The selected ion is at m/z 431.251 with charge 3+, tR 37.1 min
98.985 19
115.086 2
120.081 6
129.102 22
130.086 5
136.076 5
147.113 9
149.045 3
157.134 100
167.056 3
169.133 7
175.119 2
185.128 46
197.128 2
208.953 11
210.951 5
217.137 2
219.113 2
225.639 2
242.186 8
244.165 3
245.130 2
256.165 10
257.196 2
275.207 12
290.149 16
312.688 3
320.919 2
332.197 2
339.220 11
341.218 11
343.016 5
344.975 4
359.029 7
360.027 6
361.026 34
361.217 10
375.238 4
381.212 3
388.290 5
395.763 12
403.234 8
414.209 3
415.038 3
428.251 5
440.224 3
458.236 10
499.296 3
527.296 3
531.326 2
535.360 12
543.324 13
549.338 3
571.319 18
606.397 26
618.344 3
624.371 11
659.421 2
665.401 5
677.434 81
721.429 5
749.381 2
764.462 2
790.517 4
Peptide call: REATLPPVSPPK (confidence 0.90)
Bonds covered: 7 of 11
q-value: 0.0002
Neutral mass: 1290.731 Da
Residues whose order the peaks leave open: R1-T4, P7-V8
Matched peaks:
129.102: y(1)-H2O
130.086: y(1)-NH3
147.113: y(1)
244.165: y(2)
312.688: y(6)++
341.218: y(3)
361.217: y(7)++
428.251: y(4)
440.224: b(4)-H2O
458.236: b(4)
543.324: a(5)
571.319: b(5)
624.371: y(6)
721.429: y(7)
Likely also present: ALAAFLKK [z=2] - b(2) 185.128, b(3) 256.165, y(2) 275.207, y(3) 388.290, y(4) 535.360, y(5) 606.397, y(6) 677.434, y(7) 790.517

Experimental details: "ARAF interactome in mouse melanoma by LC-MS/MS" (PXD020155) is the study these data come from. This sample is of Mus musculus origin. Experimental condition: strain: NRAS-mutated mouse melanoma cells; material: cultured melanoma cells; medium: HAM F-12 with 10% fetal bovine serum; extract: anti-ARAF immunoprecipitation, on-bead tryptic digest. The proteins had been digested by trypsin. Setup: Q Exactive HF-X, HCD.